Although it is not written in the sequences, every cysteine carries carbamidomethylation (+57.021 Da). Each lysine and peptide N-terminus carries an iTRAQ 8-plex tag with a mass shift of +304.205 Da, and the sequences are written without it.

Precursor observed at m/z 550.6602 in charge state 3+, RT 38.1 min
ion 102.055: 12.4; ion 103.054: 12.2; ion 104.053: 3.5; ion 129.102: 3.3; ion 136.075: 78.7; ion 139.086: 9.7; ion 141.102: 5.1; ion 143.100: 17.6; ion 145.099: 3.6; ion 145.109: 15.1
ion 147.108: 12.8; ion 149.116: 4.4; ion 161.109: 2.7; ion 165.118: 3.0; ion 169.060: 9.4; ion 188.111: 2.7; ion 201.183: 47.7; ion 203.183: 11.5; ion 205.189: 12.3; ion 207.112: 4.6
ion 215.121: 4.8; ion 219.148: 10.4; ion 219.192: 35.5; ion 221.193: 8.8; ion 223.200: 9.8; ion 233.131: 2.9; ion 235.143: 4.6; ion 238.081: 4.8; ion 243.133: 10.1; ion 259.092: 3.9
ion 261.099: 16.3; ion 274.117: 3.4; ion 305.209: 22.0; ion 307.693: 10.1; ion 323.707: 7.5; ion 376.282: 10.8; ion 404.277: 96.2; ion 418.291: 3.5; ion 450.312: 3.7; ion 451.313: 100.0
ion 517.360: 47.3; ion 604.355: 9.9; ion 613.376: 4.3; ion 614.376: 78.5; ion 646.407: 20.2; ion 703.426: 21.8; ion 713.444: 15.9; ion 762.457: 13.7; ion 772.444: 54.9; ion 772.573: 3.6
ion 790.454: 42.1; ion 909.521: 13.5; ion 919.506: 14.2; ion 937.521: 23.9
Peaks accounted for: none made
Best candidate: no reliable match

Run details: Digestion enzyme: trypsin. Tandem mass spectra were obtained on Q Exactive.